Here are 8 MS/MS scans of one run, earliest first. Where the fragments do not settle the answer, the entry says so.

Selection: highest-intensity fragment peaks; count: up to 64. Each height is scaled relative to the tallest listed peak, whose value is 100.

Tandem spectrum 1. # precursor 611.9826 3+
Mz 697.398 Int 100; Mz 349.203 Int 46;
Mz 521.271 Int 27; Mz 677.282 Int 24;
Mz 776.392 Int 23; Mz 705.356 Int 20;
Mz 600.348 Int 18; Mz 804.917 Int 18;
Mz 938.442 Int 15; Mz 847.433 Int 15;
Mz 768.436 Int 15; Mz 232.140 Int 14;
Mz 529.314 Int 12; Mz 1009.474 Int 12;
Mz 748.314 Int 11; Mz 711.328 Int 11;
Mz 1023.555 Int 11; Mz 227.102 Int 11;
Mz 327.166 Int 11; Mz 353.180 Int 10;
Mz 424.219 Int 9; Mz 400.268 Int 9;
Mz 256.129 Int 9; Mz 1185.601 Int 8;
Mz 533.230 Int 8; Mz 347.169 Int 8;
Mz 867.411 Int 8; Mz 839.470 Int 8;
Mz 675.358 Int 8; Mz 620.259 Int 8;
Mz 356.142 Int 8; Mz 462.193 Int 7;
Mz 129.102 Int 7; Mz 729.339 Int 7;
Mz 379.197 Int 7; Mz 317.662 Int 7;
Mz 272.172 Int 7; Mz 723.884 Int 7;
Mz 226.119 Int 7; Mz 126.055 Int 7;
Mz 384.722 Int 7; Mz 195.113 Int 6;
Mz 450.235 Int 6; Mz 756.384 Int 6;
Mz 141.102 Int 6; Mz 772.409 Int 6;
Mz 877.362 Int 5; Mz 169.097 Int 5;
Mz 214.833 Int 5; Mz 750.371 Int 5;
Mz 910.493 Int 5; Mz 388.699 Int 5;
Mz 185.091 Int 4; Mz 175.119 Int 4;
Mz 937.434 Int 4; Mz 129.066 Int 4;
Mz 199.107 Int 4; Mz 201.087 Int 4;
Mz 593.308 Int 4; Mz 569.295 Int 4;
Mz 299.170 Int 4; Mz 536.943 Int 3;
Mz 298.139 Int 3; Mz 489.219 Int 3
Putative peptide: unidentified
Measured neutral mass: 1832.926 Da

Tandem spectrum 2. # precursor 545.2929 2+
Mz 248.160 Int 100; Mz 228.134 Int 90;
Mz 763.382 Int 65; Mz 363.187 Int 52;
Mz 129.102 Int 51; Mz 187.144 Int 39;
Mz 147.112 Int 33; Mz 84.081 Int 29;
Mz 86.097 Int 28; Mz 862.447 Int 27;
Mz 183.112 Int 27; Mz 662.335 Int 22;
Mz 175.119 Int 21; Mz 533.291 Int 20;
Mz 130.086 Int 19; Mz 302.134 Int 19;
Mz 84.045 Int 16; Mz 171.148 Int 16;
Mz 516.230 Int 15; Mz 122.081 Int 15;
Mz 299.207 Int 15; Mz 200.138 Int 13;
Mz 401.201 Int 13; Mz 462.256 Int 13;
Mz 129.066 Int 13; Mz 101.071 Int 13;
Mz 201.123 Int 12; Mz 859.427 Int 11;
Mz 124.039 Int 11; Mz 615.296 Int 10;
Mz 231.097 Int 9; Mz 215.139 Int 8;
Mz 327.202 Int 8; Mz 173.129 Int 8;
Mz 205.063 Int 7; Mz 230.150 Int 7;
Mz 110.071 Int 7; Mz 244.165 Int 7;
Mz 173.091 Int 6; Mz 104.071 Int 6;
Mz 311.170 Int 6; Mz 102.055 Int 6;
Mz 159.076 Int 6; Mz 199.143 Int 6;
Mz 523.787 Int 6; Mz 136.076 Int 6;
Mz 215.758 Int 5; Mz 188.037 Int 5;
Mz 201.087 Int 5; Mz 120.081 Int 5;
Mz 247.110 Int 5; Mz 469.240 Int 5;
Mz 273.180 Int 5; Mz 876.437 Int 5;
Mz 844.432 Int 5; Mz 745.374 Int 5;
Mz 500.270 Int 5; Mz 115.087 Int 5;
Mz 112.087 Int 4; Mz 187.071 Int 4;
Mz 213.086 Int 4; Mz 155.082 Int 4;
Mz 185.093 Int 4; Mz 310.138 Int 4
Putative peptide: AGVVTEAVN(+0.98)TK
Est. probability: 0.99
Alternatives: none
Precursor error: -0.1 ppm
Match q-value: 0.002
Protein: Uncharacterized protein (PANT1444_LOCUS10839, A0A7S0EMT2)
Measured neutral mass: 1088.571 Da
Matched peaks:
mz,ion
248.160,y2
228.134,b3
763.382,y7
363.187,y3
129.102,y1-H2O
147.112,y1
84.081,immonium K-NH3
862.447,y8
183.112,int. VT-H2O
662.335,y6
533.291,y5
130.086,y1-NH3
302.134,int. TEA
84.045,immonium E-H2O
171.148,int. VV-CO
299.207,a4
200.138,a3
401.201,int. VTEA
462.256,y4
129.066,b2
101.071,a2
201.123,int. VT
231.097,int. TE
327.202,b4
173.129,int. VT-CO
230.150,y2-H2O
173.091,int. EA-CO
102.055,immonium E
199.143,int. VV
201.087,int. EA
844.432,y8-H2O
745.374,y7-H2O
213.086,int. TE-H2O

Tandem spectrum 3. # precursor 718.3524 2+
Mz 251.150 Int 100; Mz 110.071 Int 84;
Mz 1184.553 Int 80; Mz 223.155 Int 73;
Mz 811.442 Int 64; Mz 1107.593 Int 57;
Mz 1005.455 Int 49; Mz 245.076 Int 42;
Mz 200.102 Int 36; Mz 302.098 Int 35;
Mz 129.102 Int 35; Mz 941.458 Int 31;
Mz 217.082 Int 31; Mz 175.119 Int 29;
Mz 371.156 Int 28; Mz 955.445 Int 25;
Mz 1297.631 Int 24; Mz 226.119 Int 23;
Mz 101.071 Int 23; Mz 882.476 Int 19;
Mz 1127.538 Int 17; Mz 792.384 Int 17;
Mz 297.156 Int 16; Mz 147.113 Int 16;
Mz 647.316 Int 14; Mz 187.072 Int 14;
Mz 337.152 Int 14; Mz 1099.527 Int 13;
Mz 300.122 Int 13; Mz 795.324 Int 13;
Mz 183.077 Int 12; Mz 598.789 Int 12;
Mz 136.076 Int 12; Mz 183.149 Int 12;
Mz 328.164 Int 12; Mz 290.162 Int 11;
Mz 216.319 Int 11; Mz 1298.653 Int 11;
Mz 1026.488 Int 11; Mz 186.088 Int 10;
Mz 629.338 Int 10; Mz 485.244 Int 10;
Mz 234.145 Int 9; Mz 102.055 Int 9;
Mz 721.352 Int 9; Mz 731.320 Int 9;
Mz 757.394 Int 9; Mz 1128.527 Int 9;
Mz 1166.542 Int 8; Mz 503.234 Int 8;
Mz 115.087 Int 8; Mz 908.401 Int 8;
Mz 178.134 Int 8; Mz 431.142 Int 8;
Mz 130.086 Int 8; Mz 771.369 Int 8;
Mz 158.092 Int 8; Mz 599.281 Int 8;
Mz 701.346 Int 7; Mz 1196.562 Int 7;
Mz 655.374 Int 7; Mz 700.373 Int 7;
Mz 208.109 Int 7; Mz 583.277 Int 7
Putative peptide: HLGTAYASASETAR with an M+1 precursor
Est. probability: 0.99
Alternatives: none
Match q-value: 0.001
Protein: Transglutaminase-like domain-containing protein (PANT1444_LOCUS22086, A0A7S0NGR1)
Measured neutral mass: 1434.690 Da (M+1 peak)
Matched peaks:
mz,ion
251.150,b2
110.071,immonium H
1184.553,y12
223.155,a2
941.458,b10-H2O
217.082,int. SE
175.119,y1
955.445,y9
1297.631,y13
1127.538,y11
792.384,y8
136.076,immonium Y
290.162,b3-H2O
1026.488,y10
102.055,immonium E
721.352,y7
1166.542,y12-H2O
158.092,y1-NH3

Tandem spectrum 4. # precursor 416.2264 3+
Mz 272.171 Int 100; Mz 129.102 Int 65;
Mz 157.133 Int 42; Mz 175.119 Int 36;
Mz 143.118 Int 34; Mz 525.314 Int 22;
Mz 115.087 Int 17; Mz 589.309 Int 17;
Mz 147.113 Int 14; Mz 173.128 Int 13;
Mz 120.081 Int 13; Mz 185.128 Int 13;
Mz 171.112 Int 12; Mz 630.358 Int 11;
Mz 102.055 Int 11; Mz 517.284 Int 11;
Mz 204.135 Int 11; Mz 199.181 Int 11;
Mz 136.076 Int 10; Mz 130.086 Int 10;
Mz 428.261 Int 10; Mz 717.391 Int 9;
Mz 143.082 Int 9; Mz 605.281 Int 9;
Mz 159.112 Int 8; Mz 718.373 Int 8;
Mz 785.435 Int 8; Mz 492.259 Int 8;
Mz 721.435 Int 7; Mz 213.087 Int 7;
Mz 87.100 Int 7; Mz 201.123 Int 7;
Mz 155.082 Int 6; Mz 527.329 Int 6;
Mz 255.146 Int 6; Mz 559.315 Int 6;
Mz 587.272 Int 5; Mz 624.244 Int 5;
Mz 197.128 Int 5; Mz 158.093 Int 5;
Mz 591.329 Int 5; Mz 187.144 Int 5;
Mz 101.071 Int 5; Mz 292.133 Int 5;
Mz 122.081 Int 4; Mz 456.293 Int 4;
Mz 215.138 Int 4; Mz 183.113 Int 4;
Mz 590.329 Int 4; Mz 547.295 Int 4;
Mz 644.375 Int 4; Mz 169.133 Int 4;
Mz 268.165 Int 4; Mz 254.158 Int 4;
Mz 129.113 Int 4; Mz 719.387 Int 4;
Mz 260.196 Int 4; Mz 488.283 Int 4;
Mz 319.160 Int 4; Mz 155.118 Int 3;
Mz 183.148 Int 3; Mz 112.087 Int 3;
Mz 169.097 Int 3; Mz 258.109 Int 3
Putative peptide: LGM(+31.99)KPVPGIM(+15.99)R
Est. probability: 0.80
Alternatives: LGM(+31.99)KPVP(+15.99)GIMR, 0.05
The doubt is over which residue is modified.
Protein: NAC-A/B domain-containing protein (PANT1444_LOCUS22103, A0A7S0I6J4)
Measured neutral mass: 1245.657 Da
Matched peaks, taking the likeliest candidate:
mz,ion
175.119,y1
143.118,a2
525.314,y5-CH4SO
589.309,y5
171.112,b2
428.261,y4-CH4SO
785.435,y7
492.259,y4
721.435,y7-CH4SO
158.093,y1-NH3
129.113,immonium R
112.087,immonium R-NH3

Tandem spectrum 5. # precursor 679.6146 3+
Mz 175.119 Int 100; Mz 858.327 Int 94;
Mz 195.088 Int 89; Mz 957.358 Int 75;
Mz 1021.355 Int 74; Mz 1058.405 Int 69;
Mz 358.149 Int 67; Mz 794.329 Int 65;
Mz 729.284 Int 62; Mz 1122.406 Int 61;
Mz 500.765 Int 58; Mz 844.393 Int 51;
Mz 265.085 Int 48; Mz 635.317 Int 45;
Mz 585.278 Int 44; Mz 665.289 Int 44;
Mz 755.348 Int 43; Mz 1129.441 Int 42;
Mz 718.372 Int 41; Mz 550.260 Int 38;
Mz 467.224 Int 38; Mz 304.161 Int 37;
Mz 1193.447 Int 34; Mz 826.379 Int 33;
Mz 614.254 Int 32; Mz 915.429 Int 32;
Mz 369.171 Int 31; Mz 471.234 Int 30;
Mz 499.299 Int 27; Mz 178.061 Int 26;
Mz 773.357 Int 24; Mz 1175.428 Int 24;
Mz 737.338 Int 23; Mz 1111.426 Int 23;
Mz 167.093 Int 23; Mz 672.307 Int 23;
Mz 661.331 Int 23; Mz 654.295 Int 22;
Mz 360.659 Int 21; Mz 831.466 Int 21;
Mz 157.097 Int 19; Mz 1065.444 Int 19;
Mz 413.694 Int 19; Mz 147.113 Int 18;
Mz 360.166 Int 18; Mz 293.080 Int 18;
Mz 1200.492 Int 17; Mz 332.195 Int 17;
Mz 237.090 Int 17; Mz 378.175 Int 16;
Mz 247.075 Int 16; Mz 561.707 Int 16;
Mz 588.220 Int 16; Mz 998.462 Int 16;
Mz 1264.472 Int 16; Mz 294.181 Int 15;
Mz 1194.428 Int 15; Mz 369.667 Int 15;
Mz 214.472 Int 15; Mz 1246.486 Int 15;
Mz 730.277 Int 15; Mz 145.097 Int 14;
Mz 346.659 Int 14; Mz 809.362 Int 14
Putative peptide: GHYLNSTAATM(+31.99)EDM(+15.99)YER
Est. probability: 0.90
Alternatives: none
Precursor error: -1.6 ppm
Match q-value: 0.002
Measured neutral mass: 2035.822 Da
Matched peaks:
mz,ion
175.119,y1
858.327,y6
195.088,b2
957.358,y7-CH4SO
1021.355,y7
1058.405,y8-CH4SO
358.149,b3
794.329,y6-CH4SO
729.284,y5
1122.406,y8
844.393,b8
265.085,int. TM(+31.99)
585.278,b5
665.289,y5-CH4SO
755.348,b7-H2O
1129.441,y9-CH4SO
550.260,y4-CH4SO
467.224,y3
304.161,y2
1193.447,y9
826.379,b8-H2O
614.254,y4
915.429,b9
471.234,b4
773.357,b7
1175.428,y9-H2O
167.093,a2
672.307,b6
654.295,b6-H2O
413.694,b8-H2O^2
293.080,int. M(+31.99)E
237.090,int. TM(+31.99)-CO
378.175,b7-H2O^2
247.075,int. TM(+31.99)-H2O
561.707,y8^2
588.220,y9-H2O^2
998.462,b10-H2O
1264.472,y10

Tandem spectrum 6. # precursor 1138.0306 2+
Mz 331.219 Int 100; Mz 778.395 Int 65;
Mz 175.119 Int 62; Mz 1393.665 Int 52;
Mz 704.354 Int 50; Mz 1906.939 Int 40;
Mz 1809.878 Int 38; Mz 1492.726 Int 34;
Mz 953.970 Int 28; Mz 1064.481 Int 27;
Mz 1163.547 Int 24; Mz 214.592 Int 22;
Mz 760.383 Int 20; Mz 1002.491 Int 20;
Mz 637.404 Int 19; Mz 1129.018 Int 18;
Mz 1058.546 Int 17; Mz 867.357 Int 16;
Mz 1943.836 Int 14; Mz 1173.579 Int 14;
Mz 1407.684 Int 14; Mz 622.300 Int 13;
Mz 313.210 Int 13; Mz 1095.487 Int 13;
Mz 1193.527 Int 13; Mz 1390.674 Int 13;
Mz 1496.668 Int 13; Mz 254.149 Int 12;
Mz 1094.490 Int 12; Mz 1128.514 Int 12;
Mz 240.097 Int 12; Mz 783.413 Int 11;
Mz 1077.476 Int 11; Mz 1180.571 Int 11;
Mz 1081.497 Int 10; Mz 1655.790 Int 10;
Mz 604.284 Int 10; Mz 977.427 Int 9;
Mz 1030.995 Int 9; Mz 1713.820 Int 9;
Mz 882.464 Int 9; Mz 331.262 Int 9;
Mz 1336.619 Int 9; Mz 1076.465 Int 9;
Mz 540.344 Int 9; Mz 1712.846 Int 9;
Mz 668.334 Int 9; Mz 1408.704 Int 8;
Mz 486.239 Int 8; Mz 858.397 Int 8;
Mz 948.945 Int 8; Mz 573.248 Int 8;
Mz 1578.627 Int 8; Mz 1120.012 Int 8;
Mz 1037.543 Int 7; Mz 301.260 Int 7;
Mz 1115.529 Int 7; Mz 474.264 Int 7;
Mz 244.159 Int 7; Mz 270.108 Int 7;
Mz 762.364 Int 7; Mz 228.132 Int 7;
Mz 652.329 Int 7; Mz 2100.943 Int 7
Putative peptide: GIMGYTEDQVVSTDFQGDRR with an M+1 precursor
Est. probability: 0.90
Alternatives: none
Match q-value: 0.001
Measured neutral mass: 2274.047 Da (M+1 peak)
Matched peaks:
mz,ion
331.219,y2
778.395,y6
175.119,y1
704.354,y12^2
1064.481,y9-NH3
1163.547,y10-NH3
760.383,y6-H2O
1129.018,parent-NH3^2
867.357,b8
1943.836,b18
1407.684,y12
313.210,y2-H2O
1095.487,b10 13C
1390.674,y12-NH3
1496.668,b14
1094.490,b10
1128.514,parent-H2O^2
1077.476,b10-H2O 13C
1180.571,y10
1081.497,y9
1076.465,b10-H2O
486.239,y4-NH3

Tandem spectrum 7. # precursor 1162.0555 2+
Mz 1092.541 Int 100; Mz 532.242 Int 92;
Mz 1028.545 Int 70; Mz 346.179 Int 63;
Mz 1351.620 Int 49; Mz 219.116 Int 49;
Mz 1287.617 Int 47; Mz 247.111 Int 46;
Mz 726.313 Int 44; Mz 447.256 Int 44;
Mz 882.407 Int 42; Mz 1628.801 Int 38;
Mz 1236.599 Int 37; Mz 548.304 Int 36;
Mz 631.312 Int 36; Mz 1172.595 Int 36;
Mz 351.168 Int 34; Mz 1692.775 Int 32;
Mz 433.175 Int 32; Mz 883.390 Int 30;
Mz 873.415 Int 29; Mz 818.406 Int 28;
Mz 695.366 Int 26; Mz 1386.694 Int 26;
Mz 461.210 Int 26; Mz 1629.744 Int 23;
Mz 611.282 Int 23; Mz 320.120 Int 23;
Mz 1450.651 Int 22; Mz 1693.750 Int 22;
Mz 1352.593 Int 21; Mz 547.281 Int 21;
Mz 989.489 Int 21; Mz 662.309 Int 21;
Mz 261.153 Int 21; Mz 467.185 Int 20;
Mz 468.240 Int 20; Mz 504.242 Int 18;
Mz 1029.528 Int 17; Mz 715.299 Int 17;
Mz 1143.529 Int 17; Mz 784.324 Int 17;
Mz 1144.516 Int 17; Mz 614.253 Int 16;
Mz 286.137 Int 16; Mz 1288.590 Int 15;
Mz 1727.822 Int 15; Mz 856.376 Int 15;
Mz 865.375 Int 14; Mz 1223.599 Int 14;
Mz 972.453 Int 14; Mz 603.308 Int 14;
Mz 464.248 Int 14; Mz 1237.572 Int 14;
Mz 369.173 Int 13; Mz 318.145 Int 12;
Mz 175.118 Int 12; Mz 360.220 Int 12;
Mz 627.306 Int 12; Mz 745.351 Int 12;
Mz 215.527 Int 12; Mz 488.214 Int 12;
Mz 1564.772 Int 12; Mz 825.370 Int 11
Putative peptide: M(+15.99)VVDAVNQVDGSPLGVDM(+31.99)IGMK
Est. probability: 0.65
Alternatives: M(+15.99)VVDAVNQVDGSPLGVDMIGM(+31.99)K, 0.25
The doubt is over which residue is modified.
Protein: T-complex protein 1 subunit eta (PANT1444_LOCUS7089, A0A7S0EGC6)
Measured neutral mass: 2322.096 Da
Matched peaks, taking the likeliest candidate:
mz,ion
1092.541,y10
532.242,b5
346.179,b3
1351.620,y13
219.116,a2
247.111,b2
726.313,y6
882.407,y8
1236.599,y12
631.312,b6
1692.775,y16
873.415,b8
461.210,b4
611.282,y5
1144.516,b11
286.137,int. VDA
856.376,b8-NH3
865.375,y8-NH3
318.145,y3-NH3
745.351,b7
825.370,y7

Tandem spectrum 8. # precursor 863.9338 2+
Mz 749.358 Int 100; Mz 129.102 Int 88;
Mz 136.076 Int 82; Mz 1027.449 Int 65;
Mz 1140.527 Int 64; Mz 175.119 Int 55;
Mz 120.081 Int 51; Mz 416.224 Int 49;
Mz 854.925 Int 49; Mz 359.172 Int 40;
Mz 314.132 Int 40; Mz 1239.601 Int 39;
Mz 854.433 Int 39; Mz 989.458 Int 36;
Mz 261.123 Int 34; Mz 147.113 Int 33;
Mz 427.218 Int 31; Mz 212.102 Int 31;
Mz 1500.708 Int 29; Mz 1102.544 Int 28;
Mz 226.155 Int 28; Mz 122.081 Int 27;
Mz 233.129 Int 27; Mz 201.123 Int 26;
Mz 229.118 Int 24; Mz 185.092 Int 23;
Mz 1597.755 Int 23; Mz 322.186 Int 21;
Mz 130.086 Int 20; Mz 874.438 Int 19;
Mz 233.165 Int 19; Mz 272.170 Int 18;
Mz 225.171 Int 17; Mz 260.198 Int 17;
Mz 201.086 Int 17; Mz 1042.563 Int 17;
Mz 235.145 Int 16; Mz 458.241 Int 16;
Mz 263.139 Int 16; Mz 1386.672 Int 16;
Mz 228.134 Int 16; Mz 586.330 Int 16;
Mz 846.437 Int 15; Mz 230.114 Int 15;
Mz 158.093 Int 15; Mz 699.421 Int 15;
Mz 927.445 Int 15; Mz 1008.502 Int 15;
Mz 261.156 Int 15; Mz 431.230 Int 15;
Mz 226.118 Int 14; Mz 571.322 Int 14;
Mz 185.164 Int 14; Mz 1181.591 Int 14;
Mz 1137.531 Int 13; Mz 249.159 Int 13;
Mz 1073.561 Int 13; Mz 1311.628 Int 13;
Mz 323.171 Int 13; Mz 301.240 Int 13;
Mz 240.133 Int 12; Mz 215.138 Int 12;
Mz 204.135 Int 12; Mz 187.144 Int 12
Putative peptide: KPNFVLYDGFEPSGR with an M+1 precursor
Est. probability: 0.99
Alternatives: none
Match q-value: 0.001
Measured neutral mass: 1725.853 Da (M+1 peak)
Matched peaks:
mz,ion
749.358,y7
136.076,immonium Y
1027.449,y9
1140.527,y10
175.119,y1
120.081,immonium F
416.224,y4
854.925,parent-NH3^2
359.172,int. PNF
314.132,int. EPS
1239.601,y11
854.433,parent-H2O^2
212.102,int. PN
1500.708,y13
226.155,b2
185.092,int. PS
1597.755,y14
322.186,b3-H2O
458.241,int. PNFV
1386.672,y12
586.330,b5
158.093,y1-NH3
699.421,b6
571.322,int. PNFVL
1181.591,b10
323.171,b3-NH3

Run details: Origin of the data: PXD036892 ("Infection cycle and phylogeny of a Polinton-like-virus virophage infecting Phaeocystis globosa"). The study isolates and characterises a virophage (PgVV-14T) that co-infects the alga Phaeocystis globosa together with the giant virus PgV-14T. Proteomics was done on purified viral particles, a virophage-only lysate, and infected versus control cells at early, middle and late infection (4, 6 and 8 h). Recorded for this sample: method: Q Exactive HF. Protease: trypsin. Fragmentation type: HCD.